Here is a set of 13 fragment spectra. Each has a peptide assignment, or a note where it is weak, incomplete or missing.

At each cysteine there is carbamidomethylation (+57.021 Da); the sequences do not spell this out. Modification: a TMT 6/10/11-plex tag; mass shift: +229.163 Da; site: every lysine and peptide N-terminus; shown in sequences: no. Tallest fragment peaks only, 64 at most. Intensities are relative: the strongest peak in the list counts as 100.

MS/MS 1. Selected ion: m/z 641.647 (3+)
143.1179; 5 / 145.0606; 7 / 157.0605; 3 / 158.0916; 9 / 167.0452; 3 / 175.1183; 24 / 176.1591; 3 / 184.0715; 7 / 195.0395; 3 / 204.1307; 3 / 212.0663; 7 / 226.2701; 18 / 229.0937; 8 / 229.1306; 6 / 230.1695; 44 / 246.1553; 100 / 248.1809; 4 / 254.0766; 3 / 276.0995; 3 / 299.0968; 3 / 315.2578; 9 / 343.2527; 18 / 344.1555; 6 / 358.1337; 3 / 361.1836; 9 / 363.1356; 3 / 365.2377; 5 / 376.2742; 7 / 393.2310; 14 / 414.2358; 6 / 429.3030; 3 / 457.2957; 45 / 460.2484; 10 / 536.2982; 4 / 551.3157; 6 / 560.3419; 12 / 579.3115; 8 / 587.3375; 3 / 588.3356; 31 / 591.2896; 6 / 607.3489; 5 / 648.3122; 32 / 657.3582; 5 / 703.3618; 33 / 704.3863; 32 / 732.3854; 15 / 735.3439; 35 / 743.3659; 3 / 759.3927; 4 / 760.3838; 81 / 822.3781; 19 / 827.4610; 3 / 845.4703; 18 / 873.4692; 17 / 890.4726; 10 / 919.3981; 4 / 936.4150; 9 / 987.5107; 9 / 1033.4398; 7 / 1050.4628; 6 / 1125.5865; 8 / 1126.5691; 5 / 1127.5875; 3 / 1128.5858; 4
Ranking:
1) INMN(deam)GINNSSGMVDAR (confidence 0.99)
Calculated monoisotopic mass: 1921.9189 Da | Cleavages seen: 15 of 15 | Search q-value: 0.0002 | Organism: Homo sapiens | Observed mass: 1921.919 Da
Labelled peaks: 175.1183 = y1, 246.1553 = y2, 361.1836 = y3, 460.2484 = y4, 591.2896 = y5, 648.3122 = y6, 735.3439 = y7, 822.3781 = y8, 936.4150 = y9, 1050.4628 = y10, 343.2527 = b1, 457.2957 = b2, 588.3356 = b3, 703.3618 = b4, 760.3838 = b5, 873.4692 = b6, 987.5107 = b7, 158.0916 = y1-NH3, 229.1306 = y2-NH3, 344.1555 = y3-NH3, 919.3981 = y9-NH3, 1033.4398 = y10-NH3, 315.2578 = a1, 429.3030 = a2, 560.3419 = a3, 732.3854 = a5, 845.4703 = a6, 145.0606 = int. SG, 229.0937 = int. NN, 276.0995 = int. SGM, 230.1695 = intact tag

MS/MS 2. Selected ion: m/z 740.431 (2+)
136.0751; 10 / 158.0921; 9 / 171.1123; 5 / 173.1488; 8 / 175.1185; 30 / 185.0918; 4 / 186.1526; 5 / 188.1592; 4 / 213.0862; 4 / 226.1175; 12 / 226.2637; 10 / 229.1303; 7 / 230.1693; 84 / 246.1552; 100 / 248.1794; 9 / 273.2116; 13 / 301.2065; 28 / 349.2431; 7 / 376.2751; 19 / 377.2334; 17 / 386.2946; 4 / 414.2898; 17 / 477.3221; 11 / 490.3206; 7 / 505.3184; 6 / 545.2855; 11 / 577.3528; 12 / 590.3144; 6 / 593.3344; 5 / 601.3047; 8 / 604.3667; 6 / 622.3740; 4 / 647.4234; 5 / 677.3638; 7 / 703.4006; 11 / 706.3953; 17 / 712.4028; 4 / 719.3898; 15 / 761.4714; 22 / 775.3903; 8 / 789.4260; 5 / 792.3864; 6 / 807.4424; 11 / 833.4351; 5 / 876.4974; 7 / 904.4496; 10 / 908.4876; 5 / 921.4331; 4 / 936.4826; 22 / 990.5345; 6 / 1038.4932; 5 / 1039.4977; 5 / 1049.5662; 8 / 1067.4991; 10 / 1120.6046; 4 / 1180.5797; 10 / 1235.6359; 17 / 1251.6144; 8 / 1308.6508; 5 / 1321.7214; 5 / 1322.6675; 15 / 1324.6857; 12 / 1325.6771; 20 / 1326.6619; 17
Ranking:
1) FINN(deam)NAVTK (confidence 0.99)
Calculated monoisotopic mass: 1478.8499 Da | Cleavages seen: 7 of 8 | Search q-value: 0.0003 | Organism: Homo sapiens | Observed mass: 1478.847 Da
Labelled peaks: 376.2751 = y1, 477.3221 = y2, 647.4234 = y4, 761.4714 = y5, 876.4974 = y6, 990.5345 = y7, 377.2334 = b1, 490.3206 = b2, 604.3667 = b3, 719.3898 = b4, 833.4351 = b5, 349.2431 = a1, 230.1693 = intact tag

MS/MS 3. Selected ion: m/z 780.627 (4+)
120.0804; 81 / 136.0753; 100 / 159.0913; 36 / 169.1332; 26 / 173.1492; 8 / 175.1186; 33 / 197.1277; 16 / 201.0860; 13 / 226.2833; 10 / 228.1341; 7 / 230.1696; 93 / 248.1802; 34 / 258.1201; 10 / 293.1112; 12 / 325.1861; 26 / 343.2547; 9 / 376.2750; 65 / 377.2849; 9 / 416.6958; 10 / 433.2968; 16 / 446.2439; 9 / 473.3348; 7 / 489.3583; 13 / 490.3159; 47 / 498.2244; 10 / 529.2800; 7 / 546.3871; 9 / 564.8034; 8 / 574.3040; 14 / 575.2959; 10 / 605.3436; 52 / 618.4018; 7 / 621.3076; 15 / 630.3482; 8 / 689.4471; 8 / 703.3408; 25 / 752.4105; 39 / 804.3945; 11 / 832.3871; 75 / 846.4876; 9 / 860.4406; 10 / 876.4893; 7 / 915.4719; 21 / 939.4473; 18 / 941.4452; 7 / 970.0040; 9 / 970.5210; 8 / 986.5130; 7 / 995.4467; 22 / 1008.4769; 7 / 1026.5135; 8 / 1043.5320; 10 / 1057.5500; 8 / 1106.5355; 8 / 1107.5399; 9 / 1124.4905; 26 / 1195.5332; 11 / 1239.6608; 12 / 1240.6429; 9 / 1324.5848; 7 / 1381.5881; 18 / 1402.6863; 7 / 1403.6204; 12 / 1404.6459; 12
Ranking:
1) SEQEEYEAEGIAWEPVQYFN(deam)NK (confidence 0.98)
Calculated monoisotopic mass: 3118.4813 Da | Cleavages seen: 16 of 21 | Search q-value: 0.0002 | Organism: Homo sapiens | Observed mass: 3118.479 Da
Labelled peaks: 376.2750 = y1, 490.3159 = y2, 605.3436 = y3, 752.4105 = y4, 915.4719 = y5, 1043.5320 = y6, 1239.6608 = y8, 446.2439 = b2, 574.3040 = b3, 703.3408 = b4, 832.3871 = b5, 995.4467 = b6, 1124.4905 = b7, 1195.5332 = b8, 1324.5848 = b9, 1381.5881 = b10, 1026.5135 = y6-NH3, 804.3945 = y11-H2O^2+, 169.1332 = int. PV-CO, 197.1277 = int. PV, 201.0860 = int. EA, 228.1341 = int. VQ, 293.1112 = int. EY, 325.1861 = int. PVQ, 120.0804 = immonium F, 136.0753 = immonium Y, 159.0913 = immonium W, 230.1696 = intact tag

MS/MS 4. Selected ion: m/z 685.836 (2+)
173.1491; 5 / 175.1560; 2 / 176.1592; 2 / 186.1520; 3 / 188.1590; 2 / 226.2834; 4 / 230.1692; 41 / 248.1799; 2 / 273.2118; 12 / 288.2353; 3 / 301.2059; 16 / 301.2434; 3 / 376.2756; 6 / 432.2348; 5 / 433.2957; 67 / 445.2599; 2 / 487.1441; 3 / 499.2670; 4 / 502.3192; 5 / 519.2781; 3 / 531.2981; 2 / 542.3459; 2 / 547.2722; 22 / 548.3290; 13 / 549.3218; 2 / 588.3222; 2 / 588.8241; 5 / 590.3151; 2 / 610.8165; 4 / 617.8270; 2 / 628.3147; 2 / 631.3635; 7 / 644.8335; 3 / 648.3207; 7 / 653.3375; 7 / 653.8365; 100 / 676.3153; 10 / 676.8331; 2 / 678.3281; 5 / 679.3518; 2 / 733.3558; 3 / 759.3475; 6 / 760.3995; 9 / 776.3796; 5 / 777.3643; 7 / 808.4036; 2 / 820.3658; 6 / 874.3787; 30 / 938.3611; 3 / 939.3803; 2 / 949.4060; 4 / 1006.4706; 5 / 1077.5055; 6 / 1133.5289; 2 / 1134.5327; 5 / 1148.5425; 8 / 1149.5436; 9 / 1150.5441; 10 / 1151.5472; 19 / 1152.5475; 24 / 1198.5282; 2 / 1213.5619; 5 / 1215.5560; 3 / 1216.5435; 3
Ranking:
1) AMDEM(ox)N(deam)GK (confidence 0.98)
Calculated monoisotopic mass: 1369.6623 Da | Cleavages seen: 5 of 7 | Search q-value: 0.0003 | Organism: Homo sapiens | Observed mass: 1369.657 Da
Labelled peaks: 376.2756 = y1, 433.2957 = y2, 301.2059 = b1, 547.2722 = b3, 676.3153 = b4, 531.2981 = y3-NH3, 631.3635 = y4-CH4SO, 678.3281 = y4-NH3, 760.3995 = y5-CH4SO, 1006.4706 = y7-CH4SO, 759.3475 = b5-CH4SO, 874.3787 = b6-CH4SO, 273.2118 = a1, 519.2781 = a3, 648.3207 = a4, 653.8365 = precursor-CH4SO^2+, 676.8331 = precursor-H2O^2+, 230.1692 = intact tag

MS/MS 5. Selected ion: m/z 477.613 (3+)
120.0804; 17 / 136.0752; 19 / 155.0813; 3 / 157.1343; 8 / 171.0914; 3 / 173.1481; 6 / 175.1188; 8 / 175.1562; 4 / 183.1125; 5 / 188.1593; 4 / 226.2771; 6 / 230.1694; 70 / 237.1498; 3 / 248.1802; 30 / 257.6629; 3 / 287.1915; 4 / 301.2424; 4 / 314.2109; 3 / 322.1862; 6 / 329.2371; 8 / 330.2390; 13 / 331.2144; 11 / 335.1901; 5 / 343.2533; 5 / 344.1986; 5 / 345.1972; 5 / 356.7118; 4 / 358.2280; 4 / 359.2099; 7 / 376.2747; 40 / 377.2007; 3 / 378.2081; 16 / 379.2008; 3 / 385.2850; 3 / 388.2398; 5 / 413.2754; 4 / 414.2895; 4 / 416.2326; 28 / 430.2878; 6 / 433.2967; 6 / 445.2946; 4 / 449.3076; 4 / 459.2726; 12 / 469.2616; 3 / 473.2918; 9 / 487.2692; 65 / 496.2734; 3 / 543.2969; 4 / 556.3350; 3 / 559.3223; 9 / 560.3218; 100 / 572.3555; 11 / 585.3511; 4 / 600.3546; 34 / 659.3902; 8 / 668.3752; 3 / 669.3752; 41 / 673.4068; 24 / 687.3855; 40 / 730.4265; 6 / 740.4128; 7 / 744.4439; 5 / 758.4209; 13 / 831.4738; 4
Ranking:
1) GEALSALDS(-h2o)K (confidence 0.50)
2) GEALSALD(-h2o)SK (confidence 0.40)
These differ only in where the modification sits.
Organism: Homo sapiens | Observed mass: 1429.817 Da
Labelled peaks (first sequence): 376.2747 = y1, 445.2946 = y2, 560.3218 = y3, 673.4068 = y4, 744.4439 = y5, 831.4738 = y6, 287.1915 = b1, 416.2326 = b2, 487.2692 = b3, 600.3546 = b4, 687.3855 = b5, 758.4209 = b6, 543.2969 = y3-NH3, 469.2616 = b3-H2O, 669.3752 = b5-H2O, 740.4128 = b6-H2O, 388.2398 = a2, 459.2726 = a3, 572.3555 = a4, 659.3902 = a5, 730.4265 = a6, 230.1694 = intact tag

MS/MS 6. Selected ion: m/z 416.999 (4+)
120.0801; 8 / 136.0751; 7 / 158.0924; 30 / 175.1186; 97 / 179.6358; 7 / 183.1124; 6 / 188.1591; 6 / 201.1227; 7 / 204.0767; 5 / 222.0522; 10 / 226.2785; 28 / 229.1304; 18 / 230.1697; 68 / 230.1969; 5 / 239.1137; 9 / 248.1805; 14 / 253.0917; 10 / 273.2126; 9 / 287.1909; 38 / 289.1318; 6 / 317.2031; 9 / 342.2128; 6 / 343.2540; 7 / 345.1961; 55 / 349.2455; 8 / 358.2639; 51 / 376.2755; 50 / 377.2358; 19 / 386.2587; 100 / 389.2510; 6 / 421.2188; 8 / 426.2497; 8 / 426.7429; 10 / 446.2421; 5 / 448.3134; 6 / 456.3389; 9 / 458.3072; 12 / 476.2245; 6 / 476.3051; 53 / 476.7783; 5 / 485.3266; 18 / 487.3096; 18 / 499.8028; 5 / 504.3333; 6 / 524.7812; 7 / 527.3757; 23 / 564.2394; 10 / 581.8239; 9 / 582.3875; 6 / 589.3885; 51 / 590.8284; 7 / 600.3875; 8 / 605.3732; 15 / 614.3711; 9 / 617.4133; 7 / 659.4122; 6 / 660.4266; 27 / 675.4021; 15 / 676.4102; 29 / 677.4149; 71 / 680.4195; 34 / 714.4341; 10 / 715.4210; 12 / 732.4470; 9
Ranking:
1) GVVEVT(-h2o)HDLQK (confidence 0.50)
2) GVVEVTHD(-h2o)LQK (confidence 0.35)
3) none of these (confidence 0.15)
These differ only in where the modification sits.
Organism: Homo sapiens | Observed mass: 1663.967 Da
Labelled peaks (first sequence): 376.2755 = y1, 504.3333 = y2, 617.4133 = y3, 732.4470 = y4, 476.7783 = y6^2+, 590.8284 = y8^2+, 287.1909 = b1, 386.2587 = b2, 485.3266 = b3, 614.3711 = b4, 524.7812 = b8^2+, 487.3096 = y2-NH3, 600.3875 = y3-NH3, 714.4341 = y4-H2O, 715.4210 = y4-NH3, 426.2497 = y5-H2O^2+, 426.7429 = y5-NH3^2+, 581.8239 = y8-H2O^2+, 358.2639 = a2, 230.1697 = intact tag

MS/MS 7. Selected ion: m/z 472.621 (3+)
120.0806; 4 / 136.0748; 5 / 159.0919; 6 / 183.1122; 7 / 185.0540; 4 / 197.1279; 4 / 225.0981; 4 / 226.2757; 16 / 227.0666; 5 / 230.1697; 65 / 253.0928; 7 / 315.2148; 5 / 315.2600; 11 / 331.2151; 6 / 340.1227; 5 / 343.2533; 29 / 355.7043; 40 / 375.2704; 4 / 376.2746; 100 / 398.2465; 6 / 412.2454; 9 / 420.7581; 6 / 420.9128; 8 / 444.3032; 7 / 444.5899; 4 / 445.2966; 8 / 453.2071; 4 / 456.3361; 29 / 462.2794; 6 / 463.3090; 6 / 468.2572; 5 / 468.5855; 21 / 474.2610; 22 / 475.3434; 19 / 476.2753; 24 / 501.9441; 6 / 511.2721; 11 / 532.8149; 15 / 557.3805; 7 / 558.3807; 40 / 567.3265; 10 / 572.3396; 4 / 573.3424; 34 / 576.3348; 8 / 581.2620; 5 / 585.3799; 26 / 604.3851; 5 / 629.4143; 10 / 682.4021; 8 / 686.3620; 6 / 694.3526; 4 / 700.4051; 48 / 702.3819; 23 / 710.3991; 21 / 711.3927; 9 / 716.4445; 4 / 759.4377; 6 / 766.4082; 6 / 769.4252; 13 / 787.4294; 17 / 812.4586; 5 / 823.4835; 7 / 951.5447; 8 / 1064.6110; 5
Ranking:
1) LLEDSALS(-h2o)K (confidence 0.80)
2) none of these (confidence 0.20)
Observed mass: 1414.841 Da
Labelled peaks: 376.2746 = y1, 445.2966 = y2, 558.3807 = y3, 629.4143 = y4, 315.2148 = y4^2+, 716.4445 = y5, 343.2533 = b1, 456.3361 = b2, 585.3799 = b3, 700.4051 = b4, 787.4294 = b5, 682.4021 = b4-H2O, 769.4252 = b5-H2O, 315.2600 = a1, 557.3805 = a3, 759.4377 = a5, 183.1122 = int. LS(-h2o), 230.1697 = intact tag

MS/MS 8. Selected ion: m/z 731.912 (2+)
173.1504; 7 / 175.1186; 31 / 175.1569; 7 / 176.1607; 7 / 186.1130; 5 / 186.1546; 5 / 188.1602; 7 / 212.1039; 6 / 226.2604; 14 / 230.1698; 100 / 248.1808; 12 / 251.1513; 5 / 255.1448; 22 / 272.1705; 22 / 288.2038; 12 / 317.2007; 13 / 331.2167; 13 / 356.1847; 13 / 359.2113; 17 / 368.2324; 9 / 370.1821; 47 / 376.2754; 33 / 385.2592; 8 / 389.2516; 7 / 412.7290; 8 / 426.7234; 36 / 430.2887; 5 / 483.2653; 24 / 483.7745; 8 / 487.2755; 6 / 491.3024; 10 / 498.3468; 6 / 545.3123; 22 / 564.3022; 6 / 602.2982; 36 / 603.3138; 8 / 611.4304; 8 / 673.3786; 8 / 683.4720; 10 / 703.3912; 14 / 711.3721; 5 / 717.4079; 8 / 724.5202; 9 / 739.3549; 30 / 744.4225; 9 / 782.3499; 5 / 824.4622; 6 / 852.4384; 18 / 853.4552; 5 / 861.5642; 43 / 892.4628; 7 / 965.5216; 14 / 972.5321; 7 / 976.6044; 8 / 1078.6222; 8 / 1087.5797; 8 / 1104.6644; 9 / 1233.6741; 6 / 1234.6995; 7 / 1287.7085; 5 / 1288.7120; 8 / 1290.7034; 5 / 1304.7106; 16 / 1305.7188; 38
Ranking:
1) SLDQAIN(deam)DK (confidence 0.80)
2) none of these (confidence 0.20)
Observed mass: 1461.809 Da
Labelled peaks: 376.2754 = y1, 491.3024 = y2, 317.2007 = b1, 430.2887 = b2, 545.3123 = b3, 673.3786 = b4, 744.4225 = b5, 972.5321 = b7, 230.1698 = intact tag

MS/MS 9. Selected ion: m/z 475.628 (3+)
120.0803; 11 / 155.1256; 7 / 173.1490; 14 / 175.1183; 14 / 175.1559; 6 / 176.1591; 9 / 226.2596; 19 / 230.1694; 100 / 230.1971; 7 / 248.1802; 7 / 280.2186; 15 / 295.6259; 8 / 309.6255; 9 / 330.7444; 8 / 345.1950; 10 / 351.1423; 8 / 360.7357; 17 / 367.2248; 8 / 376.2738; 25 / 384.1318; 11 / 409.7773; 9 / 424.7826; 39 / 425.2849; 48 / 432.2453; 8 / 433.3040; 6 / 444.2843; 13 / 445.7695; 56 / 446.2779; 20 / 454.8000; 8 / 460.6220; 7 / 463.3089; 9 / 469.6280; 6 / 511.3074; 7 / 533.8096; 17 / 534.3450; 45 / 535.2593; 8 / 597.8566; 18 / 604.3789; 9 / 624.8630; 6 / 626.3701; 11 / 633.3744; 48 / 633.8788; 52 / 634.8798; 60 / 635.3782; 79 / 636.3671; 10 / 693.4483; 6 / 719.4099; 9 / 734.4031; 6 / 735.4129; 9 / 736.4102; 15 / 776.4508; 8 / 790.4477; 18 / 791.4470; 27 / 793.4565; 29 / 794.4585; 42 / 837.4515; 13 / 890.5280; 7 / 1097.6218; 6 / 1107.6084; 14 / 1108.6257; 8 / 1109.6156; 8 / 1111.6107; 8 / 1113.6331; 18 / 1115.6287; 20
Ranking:
1) KTSDASK with an M+1 precursor (confidence 0.98)
Calculated monoisotopic mass: 1422.8651 Da | Cleavages seen: 5 of 6 | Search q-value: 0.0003 | Organism: Homo sapiens | Observed mass: 1423.862 Da (M+1 peak)
Labelled peaks: 376.2738 = y1, 463.3089 = y2, 534.3450 = y3, 736.4102 = y5, 837.4515 = y6, 890.5280 = b4, 445.7695 = b4^2+, 446.2779 = y2-NH3, 469.6280 = precursor-NH3^3+, 230.1694 = intact tag

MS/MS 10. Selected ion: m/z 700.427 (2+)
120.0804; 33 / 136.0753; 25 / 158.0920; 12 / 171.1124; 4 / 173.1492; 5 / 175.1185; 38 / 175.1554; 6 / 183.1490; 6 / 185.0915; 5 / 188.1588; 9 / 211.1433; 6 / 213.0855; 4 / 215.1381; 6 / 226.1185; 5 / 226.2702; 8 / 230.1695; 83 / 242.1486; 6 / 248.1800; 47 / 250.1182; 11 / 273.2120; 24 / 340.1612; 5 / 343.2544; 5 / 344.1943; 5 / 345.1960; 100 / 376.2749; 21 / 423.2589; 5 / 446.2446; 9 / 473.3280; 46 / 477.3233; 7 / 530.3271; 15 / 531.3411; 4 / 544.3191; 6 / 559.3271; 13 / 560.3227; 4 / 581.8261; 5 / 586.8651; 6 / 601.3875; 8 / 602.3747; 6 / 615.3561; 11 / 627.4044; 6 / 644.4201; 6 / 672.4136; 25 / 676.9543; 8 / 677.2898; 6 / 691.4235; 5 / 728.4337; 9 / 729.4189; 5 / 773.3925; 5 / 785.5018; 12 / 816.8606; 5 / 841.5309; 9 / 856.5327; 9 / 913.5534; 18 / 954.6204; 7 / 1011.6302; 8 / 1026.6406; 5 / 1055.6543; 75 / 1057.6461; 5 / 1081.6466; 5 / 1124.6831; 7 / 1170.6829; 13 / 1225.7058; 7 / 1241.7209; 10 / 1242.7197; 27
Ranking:
1) N(deam)TLLIAGLQAR (confidence 0.99)
Calculated monoisotopic mass: 1398.8398 Da | Cleavages seen: 9 of 10 | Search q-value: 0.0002 | Organism: Homo sapiens | Observed mass: 1398.839 Da
Labelled peaks: 175.1185 = y1, 544.3191 = y5, 615.3561 = y6, 728.4337 = y7, 841.5309 = y8, 1055.6543 = y10, 345.1960 = b1, 446.2446 = b2, 559.3271 = b3, 672.4136 = b4, 785.5018 = b5, 856.5327 = b6, 913.5534 = b7, 1026.6406 = b8, 158.0920 = y1-NH3, 644.4201 = a4, 691.4235 = precursor-H2O^2+, 242.1486 = int. IAG, 230.1695 = intact tag

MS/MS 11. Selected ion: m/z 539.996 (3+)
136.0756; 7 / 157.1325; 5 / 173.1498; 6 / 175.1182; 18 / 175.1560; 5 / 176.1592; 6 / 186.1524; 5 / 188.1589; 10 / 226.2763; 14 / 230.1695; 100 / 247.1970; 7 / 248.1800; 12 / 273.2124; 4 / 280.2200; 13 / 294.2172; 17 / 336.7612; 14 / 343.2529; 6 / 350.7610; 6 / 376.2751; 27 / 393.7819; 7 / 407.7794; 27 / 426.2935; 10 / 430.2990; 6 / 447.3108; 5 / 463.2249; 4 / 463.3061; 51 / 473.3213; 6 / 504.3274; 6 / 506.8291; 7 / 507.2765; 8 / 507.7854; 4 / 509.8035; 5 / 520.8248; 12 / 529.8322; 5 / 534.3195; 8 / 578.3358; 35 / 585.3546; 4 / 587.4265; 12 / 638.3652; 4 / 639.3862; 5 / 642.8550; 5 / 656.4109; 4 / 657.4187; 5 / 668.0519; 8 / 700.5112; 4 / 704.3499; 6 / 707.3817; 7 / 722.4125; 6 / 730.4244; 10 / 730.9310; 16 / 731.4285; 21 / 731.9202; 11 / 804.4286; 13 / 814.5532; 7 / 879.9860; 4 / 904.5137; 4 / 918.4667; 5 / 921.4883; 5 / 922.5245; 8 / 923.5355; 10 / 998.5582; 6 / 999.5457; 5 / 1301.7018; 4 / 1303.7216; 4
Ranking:
1) KINPEN(deam)SK (confidence 0.99)
Calculated monoisotopic mass: 1616.9706 Da | Cleavages seen: 7 of 7 | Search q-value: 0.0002 | Organism: Homo sapiens | Observed mass: 1616.966 Da
Labelled peaks: 376.2751 = y1, 463.3061 = y2, 578.3358 = y3, 707.3817 = y4, 804.4286 = y5, 918.4667 = y6, 587.4265 = b1, 294.2172 = b1^2+, 700.5112 = b2, 350.7610 = b2^2+, 814.5532 = b3, 407.7794 = b3^2+, 520.8248 = b5^2+, 507.2765 = y7-H2O^2+, 534.3195 = precursor-NH3^3+, 230.1695 = intact tag

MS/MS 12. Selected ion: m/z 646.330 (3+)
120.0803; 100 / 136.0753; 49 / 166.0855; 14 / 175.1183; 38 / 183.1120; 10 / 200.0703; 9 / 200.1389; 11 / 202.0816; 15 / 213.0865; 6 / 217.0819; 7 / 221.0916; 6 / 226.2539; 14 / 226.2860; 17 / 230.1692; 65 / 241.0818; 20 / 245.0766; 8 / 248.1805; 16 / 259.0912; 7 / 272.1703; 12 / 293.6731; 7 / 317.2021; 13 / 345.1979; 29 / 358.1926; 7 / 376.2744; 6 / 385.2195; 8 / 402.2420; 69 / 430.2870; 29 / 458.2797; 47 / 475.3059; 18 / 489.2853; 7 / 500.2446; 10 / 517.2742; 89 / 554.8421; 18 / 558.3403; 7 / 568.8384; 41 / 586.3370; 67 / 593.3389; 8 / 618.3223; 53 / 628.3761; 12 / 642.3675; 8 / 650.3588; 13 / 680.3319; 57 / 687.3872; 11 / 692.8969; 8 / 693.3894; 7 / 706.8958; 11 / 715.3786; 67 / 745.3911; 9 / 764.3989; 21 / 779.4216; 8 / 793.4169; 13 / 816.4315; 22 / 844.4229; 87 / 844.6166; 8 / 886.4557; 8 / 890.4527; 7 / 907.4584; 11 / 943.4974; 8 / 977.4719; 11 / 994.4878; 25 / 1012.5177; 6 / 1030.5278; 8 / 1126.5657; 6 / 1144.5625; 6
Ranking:
1) DLQEEVSNLYN(deam)NIR (confidence 0.99)
Calculated monoisotopic mass: 1935.9741 Da | Cleavages seen: 12 of 13 | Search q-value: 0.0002 | Organism: Homo sapiens | Observed mass: 1935.968 Da
Labelled peaks: 175.1183 = y1, 402.2420 = y3, 517.2742 = y4, 680.3319 = y5, 793.4169 = y6, 907.4584 = y7, 994.4878 = y8, 345.1979 = b1, 458.2797 = b2, 586.3370 = b3, 715.3786 = b4, 844.4229 = b5, 943.4974 = b6, 1030.5278 = b7, 1144.5625 = b8, 385.2195 = y3-NH3, 500.2446 = y4-NH3, 977.4719 = y8-NH3, 1012.5177 = b7-H2O, 1126.5657 = b8-H2O, 317.2021 = a1, 430.2870 = a2, 558.3403 = a3, 687.3872 = a4, 816.4315 = a5, 202.0816 = int. SN, 241.0818 = int. EE-H2O, 259.0912 = int. EE, 136.0753 = immonium Y, 230.1692 = intact tag

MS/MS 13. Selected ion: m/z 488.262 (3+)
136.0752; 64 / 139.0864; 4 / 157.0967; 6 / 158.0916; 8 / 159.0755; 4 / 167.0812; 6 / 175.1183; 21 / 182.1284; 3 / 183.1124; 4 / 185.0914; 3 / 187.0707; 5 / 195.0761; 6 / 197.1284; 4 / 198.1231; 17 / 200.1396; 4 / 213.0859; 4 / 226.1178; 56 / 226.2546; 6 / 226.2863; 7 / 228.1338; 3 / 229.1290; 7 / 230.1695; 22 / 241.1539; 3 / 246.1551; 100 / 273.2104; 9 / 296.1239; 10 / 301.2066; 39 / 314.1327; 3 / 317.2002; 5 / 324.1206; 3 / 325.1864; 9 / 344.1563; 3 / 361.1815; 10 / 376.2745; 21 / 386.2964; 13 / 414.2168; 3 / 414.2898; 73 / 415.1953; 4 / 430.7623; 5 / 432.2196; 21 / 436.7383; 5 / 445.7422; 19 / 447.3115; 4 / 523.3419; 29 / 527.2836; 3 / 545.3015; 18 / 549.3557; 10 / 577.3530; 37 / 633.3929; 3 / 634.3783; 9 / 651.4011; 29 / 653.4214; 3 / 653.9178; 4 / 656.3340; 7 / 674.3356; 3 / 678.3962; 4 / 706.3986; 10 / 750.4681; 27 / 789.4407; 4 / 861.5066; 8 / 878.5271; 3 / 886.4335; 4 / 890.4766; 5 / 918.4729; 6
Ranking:
1) ALYET(-h2o)ELADAR (confidence 0.80)
2) ALYETE(-h2o)LADAR (confidence 0.10)
These differ only in where the modification sits.
Organism: Homo sapiens | Observed mass: 1461.764 Da
Labelled peaks (first sequence): 175.1183 = y1, 246.1551 = y2, 361.1815 = y3, 432.2196 = y4, 545.3015 = y5, 301.2066 = b1, 414.2898 = b2, 577.3530 = b3, 706.3986 = b4, 918.4729 = b6, 158.0916 = y1-NH3, 229.1290 = y2-NH3, 344.1563 = y3-NH3, 415.1953 = y4-NH3, 656.3340 = y6-H2O, 273.2104 = a1, 386.2964 = a2, 549.3557 = a3, 678.3962 = a4, 890.4766 = a6, 159.0755 = int. AD-CO, 185.0914 = int. ET(-h2o)-CO, 187.0707 = int. AD, 195.0761 = int. ET(-h2o)-H2O, 213.0859 = int. ET(-h2o), 136.0752 = immonium Y, 230.1695 = intact tag

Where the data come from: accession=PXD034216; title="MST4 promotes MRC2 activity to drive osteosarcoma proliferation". Sample source (organism): Homo sapiens. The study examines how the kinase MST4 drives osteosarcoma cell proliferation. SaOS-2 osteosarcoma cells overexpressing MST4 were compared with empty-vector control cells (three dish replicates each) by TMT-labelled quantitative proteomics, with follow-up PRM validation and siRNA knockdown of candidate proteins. The protease here was trypsin. Instrument and fragmentation method: Orbitrap Fusion, HCD.